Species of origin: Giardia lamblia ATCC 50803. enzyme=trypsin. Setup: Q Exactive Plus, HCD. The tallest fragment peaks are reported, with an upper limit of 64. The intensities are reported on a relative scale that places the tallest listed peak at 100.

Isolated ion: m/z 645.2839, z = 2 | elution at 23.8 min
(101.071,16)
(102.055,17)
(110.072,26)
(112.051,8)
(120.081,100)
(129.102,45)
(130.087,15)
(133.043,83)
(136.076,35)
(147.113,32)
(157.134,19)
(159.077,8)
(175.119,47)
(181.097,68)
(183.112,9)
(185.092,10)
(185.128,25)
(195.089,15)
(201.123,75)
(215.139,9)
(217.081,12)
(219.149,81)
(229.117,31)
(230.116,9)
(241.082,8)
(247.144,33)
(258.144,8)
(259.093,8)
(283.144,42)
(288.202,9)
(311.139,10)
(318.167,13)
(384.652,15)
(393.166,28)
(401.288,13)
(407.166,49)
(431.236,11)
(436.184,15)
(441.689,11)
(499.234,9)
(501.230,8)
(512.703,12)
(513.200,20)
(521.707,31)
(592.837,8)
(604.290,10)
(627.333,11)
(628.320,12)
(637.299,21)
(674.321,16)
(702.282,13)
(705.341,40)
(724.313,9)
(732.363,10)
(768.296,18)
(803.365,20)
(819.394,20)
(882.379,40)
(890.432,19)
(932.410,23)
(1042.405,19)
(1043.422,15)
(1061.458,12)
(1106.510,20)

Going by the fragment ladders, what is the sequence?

Precursor m/z 645.2839 at 2+ works out to 1288.553 Da neutral mass.

Series: y; read from: C-terminus; start: water plus a proton (19.018):
y1 175.119: +156.101 = R
y3 431.236: +256.117 = maybe Q + Q
y5 674.321: +243.085 = a gap, perhaps D + Q, or E + N, or G + W
y6 803.365: +129.044 = E
y7 932.410: +129.045 = E
y8 1061.458: +129.048 = E
Step from the final y ion to the whole peptide (MH+): 228.10 = a gap, perhaps D + L/I, or E + V, or M + P, or N + N

So far the sequence reads (228.10 Da)EEE(243.085 Da)(256.117 Da)R, with masses in place of the unread parts.

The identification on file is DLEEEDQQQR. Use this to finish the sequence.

- DL: calculated 228.111, observed 228.10
- DQ: calculated 243.086, observed 243.085
- QQ: calculated 256.117, observed 256.117
Total: 1288.553 Da calculated, 1288.553 Da from the precursor.

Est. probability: 99%
Annotation: y1 = 175.12; y3 = 431.24; y5 = 674.32; y6 = 803.37; y7 = 932.41; y8 = 1061.46; b2 = 229.12; a2 = 201.12; immonium Q = 101.07; immonium E = 102.06